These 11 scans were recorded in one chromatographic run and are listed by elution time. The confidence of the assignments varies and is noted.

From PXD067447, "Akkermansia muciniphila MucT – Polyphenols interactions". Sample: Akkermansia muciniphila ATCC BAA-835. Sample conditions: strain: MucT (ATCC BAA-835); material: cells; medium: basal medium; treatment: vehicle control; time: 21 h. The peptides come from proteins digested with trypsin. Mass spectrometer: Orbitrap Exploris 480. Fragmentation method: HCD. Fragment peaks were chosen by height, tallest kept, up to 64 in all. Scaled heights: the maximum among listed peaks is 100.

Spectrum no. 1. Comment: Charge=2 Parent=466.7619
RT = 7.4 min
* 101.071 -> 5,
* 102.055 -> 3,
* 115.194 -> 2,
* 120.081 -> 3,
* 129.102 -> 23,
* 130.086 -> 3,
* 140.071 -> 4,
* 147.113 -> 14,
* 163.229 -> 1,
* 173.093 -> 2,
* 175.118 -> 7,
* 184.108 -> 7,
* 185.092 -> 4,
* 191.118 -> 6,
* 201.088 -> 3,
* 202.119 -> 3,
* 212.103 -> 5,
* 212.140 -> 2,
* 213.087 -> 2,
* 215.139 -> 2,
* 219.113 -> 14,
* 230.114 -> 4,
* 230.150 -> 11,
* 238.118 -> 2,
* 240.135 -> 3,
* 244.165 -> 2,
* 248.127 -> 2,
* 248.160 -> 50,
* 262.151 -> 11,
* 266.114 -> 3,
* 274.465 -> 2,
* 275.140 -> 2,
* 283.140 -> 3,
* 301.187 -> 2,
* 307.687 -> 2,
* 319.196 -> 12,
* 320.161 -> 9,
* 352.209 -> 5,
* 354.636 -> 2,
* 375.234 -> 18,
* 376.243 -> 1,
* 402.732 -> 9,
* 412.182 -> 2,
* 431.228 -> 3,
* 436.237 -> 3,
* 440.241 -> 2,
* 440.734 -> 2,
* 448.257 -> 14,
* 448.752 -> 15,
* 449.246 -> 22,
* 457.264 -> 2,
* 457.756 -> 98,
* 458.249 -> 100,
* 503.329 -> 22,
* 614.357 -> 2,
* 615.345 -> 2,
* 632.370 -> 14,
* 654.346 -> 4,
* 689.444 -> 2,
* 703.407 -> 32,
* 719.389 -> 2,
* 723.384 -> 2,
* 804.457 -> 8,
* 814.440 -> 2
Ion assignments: [(175.118, "y1 +R"), (262.151, "y2 +S"), (375.234, "y3 +L"), (503.329, "y4 +K"), (632.370, "y5 +E"), (703.407, "y6 +A"), (352.209, "y6^2"), (804.457, "y7 +T"), (402.732, "y7^2"), (230.114, "b2 +QT"), (614.357, "y5-18"), (615.345, "y5-17"), (307.687, "y5-18^2"), (212.103, "b2-18"), (213.087, "b2-17"), (283.140, "b3-18"), (412.182, "b4-18"), (654.346, "b6-17"), (101.071, "a1"), (202.119, "a2"), (457.756, "prec-18^2"), (458.249, "prec-17^2"), (173.093, "int. TA"), (201.088, "int. AE"), (102.055, "imm E")]
Suggested sequence: QTAEKLSR
Match confidence: 99%
Other possibilities: none found

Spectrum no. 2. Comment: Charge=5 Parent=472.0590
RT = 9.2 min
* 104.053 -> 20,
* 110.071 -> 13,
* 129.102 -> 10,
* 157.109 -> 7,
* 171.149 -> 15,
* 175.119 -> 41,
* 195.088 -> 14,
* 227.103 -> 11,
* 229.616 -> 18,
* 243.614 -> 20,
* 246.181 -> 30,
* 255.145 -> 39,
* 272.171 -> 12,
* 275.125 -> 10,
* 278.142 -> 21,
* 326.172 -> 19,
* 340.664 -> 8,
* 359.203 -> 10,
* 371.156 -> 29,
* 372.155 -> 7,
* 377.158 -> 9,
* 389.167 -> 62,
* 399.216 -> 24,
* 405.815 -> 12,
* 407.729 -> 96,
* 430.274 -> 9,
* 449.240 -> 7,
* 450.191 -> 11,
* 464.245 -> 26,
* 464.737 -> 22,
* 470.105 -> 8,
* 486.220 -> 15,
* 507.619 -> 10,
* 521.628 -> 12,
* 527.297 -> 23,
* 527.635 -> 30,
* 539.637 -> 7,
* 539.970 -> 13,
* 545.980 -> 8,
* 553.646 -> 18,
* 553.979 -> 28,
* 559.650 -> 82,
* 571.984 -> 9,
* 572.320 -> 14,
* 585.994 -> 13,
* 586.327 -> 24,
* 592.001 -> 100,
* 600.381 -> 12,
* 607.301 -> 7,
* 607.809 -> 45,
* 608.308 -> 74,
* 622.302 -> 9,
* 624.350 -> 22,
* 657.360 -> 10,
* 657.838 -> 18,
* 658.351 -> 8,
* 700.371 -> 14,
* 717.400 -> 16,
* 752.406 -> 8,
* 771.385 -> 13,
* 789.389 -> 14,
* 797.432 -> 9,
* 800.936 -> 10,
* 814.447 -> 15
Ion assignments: [(175.119, "y1 +R"), (527.297, "y12^3"), (559.650, "y13^3 +P"), (592.001, "y14^3 +P"), (624.350, "y15^3 +P"), (275.125, "b2 +HH"), (389.167, "b3 +N"), (195.088, "b3^2"), (486.220, "b4 +P"), (243.614, "b4^2"), (340.664, "b6^2 +PP"), (157.109, "y1-18"), (371.156, "b3-18"), (110.071, "imm H"), (527.635, "y12^3+i")]
Suggested sequence: HHNPPPPPPRPPHRPQWRR
Match confidence: 90%
Other possibilities: none found

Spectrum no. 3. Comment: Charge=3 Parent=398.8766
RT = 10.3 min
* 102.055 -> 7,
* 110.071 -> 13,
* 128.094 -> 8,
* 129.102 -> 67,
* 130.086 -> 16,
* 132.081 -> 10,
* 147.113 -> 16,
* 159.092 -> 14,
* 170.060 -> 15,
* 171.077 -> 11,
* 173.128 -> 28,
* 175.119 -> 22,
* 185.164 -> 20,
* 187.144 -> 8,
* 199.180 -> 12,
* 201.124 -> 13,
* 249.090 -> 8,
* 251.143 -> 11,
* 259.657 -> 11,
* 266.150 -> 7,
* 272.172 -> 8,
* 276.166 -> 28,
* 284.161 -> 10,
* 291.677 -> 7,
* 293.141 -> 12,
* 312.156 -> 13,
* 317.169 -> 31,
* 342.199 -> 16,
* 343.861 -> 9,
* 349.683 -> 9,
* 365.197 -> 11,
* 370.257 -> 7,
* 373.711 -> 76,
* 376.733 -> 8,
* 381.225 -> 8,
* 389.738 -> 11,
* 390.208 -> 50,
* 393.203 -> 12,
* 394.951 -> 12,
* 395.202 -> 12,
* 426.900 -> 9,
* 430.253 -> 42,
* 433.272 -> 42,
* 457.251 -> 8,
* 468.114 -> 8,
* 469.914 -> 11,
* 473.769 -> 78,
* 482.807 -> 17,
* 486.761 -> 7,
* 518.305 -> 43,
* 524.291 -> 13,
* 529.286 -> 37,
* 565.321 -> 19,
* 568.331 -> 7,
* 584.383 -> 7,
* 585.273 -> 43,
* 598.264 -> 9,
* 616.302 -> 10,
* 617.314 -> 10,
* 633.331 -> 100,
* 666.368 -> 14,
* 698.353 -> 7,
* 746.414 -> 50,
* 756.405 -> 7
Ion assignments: [(175.119, "y1 +R"), (276.166, "y2 +T"), (390.208, "y3 +N"), (518.305, "y4 +K"), (259.657, "y4^2"), (633.331, "y5 +D"), (317.169, "y5^2"), (746.414, "y6 +I"), (373.711, "y6^2"), (430.253, "y7^2 +L"), (473.769, "y8^2 +S"), (524.291, "y9^2 +T"), (249.090, "b2 +M(ox)T"), (251.143, "y4-17^2"), (616.302, "y5-17"), (365.197, "y6-17^2"), (393.203, "prec-17^3"), (173.128, "int. SL-28"), (201.124, "int. SL"), (342.199, "int. LID")]
Suggested sequence: M(ox)TSLIDKNTR
Match confidence: 99%
Other possibilities: none found

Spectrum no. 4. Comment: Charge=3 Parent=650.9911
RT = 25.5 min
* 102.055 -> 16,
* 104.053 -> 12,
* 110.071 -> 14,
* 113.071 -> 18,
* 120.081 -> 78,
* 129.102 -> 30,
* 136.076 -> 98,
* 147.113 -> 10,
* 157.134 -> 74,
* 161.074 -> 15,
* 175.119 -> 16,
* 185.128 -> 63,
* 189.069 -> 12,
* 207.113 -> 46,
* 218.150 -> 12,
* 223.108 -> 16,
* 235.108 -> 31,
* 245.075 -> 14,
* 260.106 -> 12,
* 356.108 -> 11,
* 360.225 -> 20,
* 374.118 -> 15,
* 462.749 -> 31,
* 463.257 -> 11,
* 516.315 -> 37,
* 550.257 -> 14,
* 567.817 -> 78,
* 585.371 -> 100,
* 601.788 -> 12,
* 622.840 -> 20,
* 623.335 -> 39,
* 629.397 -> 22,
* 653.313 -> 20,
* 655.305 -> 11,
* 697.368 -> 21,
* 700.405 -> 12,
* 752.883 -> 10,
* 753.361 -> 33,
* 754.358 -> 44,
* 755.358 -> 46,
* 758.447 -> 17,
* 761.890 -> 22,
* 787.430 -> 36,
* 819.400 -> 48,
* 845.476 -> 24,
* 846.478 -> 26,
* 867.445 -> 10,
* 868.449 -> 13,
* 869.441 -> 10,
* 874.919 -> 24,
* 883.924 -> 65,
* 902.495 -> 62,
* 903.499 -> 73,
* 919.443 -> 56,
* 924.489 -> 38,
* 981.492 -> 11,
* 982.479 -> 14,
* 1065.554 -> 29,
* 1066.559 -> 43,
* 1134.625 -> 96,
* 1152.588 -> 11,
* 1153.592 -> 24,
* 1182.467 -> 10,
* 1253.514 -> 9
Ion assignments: [(175.119, "y1 +R"), (585.371, "y5"), (700.405, "y6 +D"), (787.430, "y7 +S"), (924.489, "y8 +H"), (462.749, "y8^2"), (1134.625, "y10 +PL"), (567.817, "y10^2"), (697.368, "y12^2 +MQ"), (761.890, "y13^2 +E"), (819.400, "y14^2 +D"), (883.924, "y15^2 +E"), (919.443, "y16^2 +A"), (185.128, "b2 +LA"), (622.840, "y11-18^2"), (623.335, "y11-17^2"), (752.883, "y13-18^2"), (874.919, "y15-18^2"), (157.134, "a2"), (245.075, "int. ED"), (260.106, "int. MQ"), (356.108, "int. EDE-18"), (374.118, "int. EDE"), (102.055, "imm E"), (104.053, "imm M"), (110.071, "imm H")]
Suggested sequence: LAEDEMQPLHSDPVLTR
Match confidence: 99%
Other possibilities: none found
Apparently also in the isolation window: FSYGSEIGVAAAK (2+), giving y1 147.113, y2 218.150, b2 235.108, y4 360.225, y6 516.315, y7 629.397, y9 845.476, y10 902.495, y11 1065.554, y12 1152.588

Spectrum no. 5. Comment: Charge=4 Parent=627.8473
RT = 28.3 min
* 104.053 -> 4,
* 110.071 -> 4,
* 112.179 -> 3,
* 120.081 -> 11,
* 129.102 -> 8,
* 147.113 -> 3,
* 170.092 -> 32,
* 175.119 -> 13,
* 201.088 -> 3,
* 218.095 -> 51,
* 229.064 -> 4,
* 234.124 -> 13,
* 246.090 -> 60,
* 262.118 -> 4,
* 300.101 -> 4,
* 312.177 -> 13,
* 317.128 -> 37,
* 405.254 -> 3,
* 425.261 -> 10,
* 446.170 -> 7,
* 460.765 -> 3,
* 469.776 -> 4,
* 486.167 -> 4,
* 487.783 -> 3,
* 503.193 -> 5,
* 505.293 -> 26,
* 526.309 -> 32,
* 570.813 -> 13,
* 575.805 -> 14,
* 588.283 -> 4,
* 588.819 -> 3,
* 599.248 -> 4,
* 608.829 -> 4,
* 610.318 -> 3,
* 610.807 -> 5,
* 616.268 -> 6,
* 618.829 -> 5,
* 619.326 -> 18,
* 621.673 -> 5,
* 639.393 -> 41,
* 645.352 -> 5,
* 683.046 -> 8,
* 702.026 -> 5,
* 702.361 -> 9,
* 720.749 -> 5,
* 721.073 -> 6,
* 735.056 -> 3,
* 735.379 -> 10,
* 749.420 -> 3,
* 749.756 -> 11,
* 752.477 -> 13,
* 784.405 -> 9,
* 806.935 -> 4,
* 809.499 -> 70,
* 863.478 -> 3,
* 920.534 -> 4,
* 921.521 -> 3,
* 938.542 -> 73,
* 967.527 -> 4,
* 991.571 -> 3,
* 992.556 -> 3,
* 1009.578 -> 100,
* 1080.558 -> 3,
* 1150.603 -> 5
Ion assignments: [(147.113, "y1 +K"), (749.420, "y13^2"), (806.935, "y14^2 +D"), (863.478, "y15^2 +I"), (621.673, "y16^3 +H"), (967.527, "y17^2 +A"), (645.352, "y17^3"), (683.046, "y18^3 +I"), (749.756, "y20^3 +SI"), (262.118, "b2 +NF"), (129.102, "y1-18"), (234.124, "a2"), (110.071, "imm H"), (120.081, "imm F")]
Suggested sequence: NFSIIAHIDHGKTTLSDRLLEK
Match confidence: 90%
Other possibilities: none found
Apparently also in the isolation window: NMAEGLLTLHR (2+), giving y1 175.119, b2 246.090, y2 312.177, b3 317.128, y3 425.261, b4 446.170, b5 503.193, y4 526.309, y5 639.393, y6 752.477, y7 809.499, y8 938.542, y9 1009.578

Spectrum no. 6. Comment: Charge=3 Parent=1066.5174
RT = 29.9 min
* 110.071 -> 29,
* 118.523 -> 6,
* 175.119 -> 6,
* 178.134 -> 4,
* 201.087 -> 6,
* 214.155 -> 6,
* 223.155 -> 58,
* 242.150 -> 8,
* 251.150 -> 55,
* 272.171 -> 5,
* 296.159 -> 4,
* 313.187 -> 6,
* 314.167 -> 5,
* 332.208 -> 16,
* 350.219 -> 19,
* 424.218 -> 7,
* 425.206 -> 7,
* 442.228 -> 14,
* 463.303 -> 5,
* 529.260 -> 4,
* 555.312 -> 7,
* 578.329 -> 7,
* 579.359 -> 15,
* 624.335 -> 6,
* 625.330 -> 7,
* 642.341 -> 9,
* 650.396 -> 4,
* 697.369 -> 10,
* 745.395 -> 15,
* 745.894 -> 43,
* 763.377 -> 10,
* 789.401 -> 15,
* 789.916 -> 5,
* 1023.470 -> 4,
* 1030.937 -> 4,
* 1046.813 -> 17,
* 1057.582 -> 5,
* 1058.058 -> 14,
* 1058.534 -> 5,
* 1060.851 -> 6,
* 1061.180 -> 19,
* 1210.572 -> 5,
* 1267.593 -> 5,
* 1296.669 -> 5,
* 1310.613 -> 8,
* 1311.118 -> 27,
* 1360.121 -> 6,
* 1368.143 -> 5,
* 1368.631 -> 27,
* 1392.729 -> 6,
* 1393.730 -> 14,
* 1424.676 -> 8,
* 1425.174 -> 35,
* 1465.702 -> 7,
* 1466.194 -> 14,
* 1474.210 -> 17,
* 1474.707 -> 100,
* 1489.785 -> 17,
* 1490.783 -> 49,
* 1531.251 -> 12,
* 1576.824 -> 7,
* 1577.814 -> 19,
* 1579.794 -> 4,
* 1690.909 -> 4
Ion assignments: [(175.119, "y1 +R"), (789.401, "y6"), (763.377, "y12^2"), (1310.613, "y21^2"), (1424.676, "y23^2 +ID"), (1474.210, "y24^2 +V"), (251.150, "b2 +HI"), (350.219, "b3 +V"), (463.303, "b4 +I"), (578.329, "b5 +D"), (1465.702, "y24-17^2"), (332.208, "b3-18"), (1425.174, "b24-18^2"), (223.155, "a2"), (1060.851, "prec-17^3"), (110.071, "imm H"), (1061.180, "prec-17^3+i"), (1466.194, "y24-17^2+i")]
Suggested sequence: HIVIDSNFNIQEFDNELHKDNNETRR
Match confidence: 90%
Other possibilities: none found
Apparently also in the isolation window: QLAEISPPPQEYQAPPLPR (2+), giving b2 242.150, y2 272.171, b3 313.187, b4 442.228, b5 555.312, y5 579.359, y6 650.396, y12 1392.729, y13 1489.785

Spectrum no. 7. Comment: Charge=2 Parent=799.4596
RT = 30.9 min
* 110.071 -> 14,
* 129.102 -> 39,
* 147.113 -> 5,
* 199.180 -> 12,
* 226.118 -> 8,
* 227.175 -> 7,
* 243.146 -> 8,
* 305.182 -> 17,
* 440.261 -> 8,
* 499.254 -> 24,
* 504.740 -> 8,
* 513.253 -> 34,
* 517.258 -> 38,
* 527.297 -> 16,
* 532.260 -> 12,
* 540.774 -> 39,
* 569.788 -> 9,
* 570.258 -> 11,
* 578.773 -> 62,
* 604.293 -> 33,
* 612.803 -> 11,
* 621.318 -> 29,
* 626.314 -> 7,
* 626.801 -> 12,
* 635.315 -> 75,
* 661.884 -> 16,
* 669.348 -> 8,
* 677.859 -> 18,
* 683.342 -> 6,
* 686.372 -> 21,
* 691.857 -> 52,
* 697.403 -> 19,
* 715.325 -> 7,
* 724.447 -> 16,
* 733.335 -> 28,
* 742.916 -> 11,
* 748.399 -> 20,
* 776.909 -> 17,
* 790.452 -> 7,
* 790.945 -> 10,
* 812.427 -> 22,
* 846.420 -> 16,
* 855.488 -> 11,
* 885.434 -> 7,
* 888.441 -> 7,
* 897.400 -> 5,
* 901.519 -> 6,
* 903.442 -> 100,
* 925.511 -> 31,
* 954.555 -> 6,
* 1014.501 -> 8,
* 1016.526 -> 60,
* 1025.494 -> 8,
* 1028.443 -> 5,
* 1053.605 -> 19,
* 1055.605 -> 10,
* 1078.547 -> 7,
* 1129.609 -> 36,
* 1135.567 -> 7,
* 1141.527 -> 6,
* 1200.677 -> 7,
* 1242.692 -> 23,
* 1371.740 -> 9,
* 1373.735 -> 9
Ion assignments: [(440.261, "y4"), (527.297, "y5 +S"), (697.403, "y7 +GI"), (812.427, "y8 +D"), (925.511, "y9 +L"), (1053.605, "y10 +K"), (1200.677, "y11 +F"), (1371.740, "y13 +GN"), (686.372, "y13^2"), (742.916, "y14^2 +L"), (227.175, "b2 +LL"), (901.519, "b8"), (677.859, "y13-17^2"), (199.180, "a2"), (790.452, "prec-18^2"), (790.945, "prec-17^2")]
Suggested sequence: LLGNFKLDGISPAPR
Match confidence: 99%
Other possibilities: none found
Apparently also in the isolation window: KNKWMAEHMLLLGIESPDGTK (3+), giving y1 147.113, b2 243.146, y3 305.182, y6 604.293, y7 733.335, y8 846.420, b7 888.441, y9 903.442, y10 1016.526, b8 1025.494, y11 1129.609, y12 1242.692, y13 1373.735

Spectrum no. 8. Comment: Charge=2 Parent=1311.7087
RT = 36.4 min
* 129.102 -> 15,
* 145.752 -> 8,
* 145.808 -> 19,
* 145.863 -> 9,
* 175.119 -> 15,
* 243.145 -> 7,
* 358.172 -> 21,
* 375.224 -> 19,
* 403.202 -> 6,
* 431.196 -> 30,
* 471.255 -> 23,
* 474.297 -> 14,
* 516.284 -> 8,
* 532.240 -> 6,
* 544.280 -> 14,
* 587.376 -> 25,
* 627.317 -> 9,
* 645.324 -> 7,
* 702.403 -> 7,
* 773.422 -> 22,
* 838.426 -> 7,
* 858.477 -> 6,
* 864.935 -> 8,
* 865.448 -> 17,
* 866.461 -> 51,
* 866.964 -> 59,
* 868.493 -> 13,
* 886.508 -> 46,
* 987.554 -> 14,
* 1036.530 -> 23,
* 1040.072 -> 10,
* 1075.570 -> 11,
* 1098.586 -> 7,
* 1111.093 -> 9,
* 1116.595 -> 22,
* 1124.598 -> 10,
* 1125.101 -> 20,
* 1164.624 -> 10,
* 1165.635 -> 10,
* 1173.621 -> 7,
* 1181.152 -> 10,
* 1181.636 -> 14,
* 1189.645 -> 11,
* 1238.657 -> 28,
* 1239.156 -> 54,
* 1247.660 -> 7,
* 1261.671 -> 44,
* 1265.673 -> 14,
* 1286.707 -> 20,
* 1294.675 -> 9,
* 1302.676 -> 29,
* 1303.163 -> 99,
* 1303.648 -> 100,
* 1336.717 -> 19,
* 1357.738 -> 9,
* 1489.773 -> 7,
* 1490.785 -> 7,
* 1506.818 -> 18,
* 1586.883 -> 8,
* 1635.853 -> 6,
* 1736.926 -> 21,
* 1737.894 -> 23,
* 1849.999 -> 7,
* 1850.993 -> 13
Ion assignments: [(375.224, "y3 +LDK"), (474.297, "y4 +V"), (587.376, "y5 +L"), (702.403, "y6 +D"), (1036.530, "y9 +GNY"), (1164.624, "y10 +K"), (1265.673, "y11 +T"), (1336.717, "y12 +A"), (1506.818, "y14 +GI"), (1635.853, "y15 +E"), (1849.999, "y17 +IT"), (1040.072, "y19^2 +TK"), (1189.645, "y22^2 +GEI"), (431.196, "b4"), (544.280, "b5 +I"), (645.324, "b6 +T"), (773.422, "b7 +K"), (886.508, "b8 +I"), (987.554, "b9 +T"), (1116.595, "b10 +E"), (1173.621, "b11 +G"), (1286.707, "b12 +I"), (1357.738, "b13 +A"), (1586.883, "b15 +TK"), (1124.598, "b21^2"), (1238.657, "b23^2 +LD"), (129.102, "y1-18"), (1247.660, "y11-18"), (627.317, "b6-18"), (868.493, "b8-18"), (1098.586, "b10-18"), (403.202, "a4"), (516.284, "a5"), (1125.101, "b21^2+i"), (1165.635, "y10+i"), (1239.156, "b23^2+i"), (1850.993, "y17+i")]
Suggested sequence: IMGEITKITEGIATKGNYDLVLDK
Match confidence: 99%
Other possibilities: none found

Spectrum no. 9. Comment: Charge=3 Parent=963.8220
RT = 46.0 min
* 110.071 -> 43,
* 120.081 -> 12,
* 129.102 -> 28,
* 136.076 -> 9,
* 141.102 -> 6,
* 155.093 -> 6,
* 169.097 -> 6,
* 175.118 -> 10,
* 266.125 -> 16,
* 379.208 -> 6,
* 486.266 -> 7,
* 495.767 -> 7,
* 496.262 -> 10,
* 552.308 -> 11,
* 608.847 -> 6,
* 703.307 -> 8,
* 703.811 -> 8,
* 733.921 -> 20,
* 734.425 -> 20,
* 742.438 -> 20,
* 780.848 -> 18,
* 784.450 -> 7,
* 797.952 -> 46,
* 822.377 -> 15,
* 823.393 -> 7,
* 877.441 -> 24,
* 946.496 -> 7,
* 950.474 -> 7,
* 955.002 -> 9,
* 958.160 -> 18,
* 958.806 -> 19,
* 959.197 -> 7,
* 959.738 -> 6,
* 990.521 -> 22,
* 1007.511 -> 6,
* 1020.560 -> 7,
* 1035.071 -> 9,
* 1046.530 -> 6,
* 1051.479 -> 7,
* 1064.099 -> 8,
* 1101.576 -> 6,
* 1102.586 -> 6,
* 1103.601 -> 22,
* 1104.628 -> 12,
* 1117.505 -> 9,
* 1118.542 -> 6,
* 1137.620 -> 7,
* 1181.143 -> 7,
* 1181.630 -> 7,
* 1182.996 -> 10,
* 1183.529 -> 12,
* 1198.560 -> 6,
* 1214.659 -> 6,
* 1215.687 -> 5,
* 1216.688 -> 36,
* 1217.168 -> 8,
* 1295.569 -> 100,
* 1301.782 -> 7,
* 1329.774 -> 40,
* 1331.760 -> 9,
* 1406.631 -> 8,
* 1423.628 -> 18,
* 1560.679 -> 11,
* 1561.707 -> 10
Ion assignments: [(175.118, "y1 +R"), (822.377, "y6"), (1295.569, "y10"), (1423.628, "y11 +Q"), (1560.679, "y12 +H"), (780.848, "y12^2"), (950.474, "y15^2 +LLI"), (486.266, "b4"), (877.441, "b7 +YLD"), (990.521, "b8 +L"), (495.767, "b8^2"), (1103.601, "b9 +L"), (552.308, "b9^2"), (1216.688, "b10 +L"), (608.847, "b10^2"), (1329.774, "b11 +I"), (733.921, "b12^2 +H"), (797.952, "b13^2 +Q"), (703.307, "y11-18^2"), (703.811, "y11-17^2"), (1301.782, "a11"), (266.125, "int. HQ"), (379.208, "int. IHQ"), (110.071, "imm H"), (120.081, "imm F"), (136.076, "imm Y"), (734.425, "b12^2+i")]
Suggested sequence: LRTDYLDLLLIHQPFNDYYGTYR
Match confidence: 90%
Other possibilities: none found

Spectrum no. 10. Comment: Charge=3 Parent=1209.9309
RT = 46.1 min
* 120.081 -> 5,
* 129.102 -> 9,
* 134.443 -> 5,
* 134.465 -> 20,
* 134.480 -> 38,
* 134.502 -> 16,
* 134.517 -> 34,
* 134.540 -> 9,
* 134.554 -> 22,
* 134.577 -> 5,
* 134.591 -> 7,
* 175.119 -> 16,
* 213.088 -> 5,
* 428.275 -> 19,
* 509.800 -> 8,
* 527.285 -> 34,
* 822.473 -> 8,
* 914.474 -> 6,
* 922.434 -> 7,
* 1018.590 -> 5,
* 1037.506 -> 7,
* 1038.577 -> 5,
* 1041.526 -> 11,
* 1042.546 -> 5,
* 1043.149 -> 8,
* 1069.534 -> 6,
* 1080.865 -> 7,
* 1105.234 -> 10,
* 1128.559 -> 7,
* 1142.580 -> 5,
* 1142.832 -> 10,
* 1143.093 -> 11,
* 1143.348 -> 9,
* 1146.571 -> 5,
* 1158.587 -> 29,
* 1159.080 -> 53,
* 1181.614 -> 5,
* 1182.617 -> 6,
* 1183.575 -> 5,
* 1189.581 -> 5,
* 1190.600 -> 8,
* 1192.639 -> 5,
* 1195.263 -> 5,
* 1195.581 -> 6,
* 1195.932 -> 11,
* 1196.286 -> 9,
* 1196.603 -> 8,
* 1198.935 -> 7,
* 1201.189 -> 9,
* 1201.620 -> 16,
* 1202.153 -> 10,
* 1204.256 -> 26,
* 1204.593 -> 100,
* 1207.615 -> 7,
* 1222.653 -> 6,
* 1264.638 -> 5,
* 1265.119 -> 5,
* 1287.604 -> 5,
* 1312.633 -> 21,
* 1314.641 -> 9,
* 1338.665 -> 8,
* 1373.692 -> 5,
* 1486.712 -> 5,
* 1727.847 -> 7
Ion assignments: [(175.119, "y1 +R"), (527.285, "y8^2"), (1158.587, "y20^2"), (1264.638, "y22^2 +PD"), (1312.633, "b11"), (1314.641, "y10-17"), (1204.256, "prec-17^3"), (120.081, "imm F"), (1159.080, "y20^2+i"), (1204.593, "prec-17^3+i")]
Suggested sequence: SFTNYIARFPDKGEANMAAVLYDRAFNYLNR
Match confidence: 60%
Other possibilities: none found

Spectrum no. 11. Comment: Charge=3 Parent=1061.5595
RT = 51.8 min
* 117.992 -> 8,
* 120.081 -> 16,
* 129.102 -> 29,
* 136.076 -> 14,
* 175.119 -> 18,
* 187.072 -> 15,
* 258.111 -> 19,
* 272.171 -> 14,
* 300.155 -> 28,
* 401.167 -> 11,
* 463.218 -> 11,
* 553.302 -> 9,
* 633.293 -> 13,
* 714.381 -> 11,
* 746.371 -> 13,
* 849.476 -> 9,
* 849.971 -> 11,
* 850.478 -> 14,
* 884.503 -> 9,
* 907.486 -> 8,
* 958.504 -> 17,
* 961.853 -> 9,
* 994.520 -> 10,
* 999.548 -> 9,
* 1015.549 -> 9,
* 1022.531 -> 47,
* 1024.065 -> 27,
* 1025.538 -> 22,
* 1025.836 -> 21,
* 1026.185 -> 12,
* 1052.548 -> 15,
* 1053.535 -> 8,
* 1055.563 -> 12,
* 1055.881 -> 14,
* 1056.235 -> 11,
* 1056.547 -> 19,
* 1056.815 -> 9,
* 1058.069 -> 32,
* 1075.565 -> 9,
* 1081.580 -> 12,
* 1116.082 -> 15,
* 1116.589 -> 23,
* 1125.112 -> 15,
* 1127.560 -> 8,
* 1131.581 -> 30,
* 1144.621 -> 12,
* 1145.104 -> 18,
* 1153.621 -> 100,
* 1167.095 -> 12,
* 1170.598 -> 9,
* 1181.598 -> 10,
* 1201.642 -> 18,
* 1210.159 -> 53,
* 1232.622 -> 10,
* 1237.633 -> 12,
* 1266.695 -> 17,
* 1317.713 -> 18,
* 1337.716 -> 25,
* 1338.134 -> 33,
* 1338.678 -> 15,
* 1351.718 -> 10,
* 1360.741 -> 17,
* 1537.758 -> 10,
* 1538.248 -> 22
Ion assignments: [(175.119, "y1 +R"), (1024.065, "y19^2"), (1081.580, "y20^2 +D"), (1125.112, "y21^2 +S"), (1153.621, "y22^2 +G"), (1210.159, "y23^2 +L"), (1266.695, "y24^2 +L"), (1360.741, "y26^2 +ST"), (961.853, "y27^3 +Y"), (999.548, "y28^3 +L"), (187.072, "b2 +DA"), (300.155, "b3 +L"), (463.218, "b4 +Y"), (884.503, "y7-17"), (1015.549, "y19-17^2"), (1116.589, "y21-17^2"), (1144.621, "y22-18^2"), (1145.104, "y22-17^2"), (1201.642, "y23-17^2"), (1351.718, "y26-18^2"), (633.293, "b6-18"), (746.371, "b7-18"), (1055.563, "prec-18^3"), (1055.881, "prec-17^3"), (120.081, "imm F"), (136.076, "imm Y")]
Suggested sequence: DALYSTLLGSDNVSALTVASFVGRDLVSRR
Match confidence: 90%
Other possibilities: none found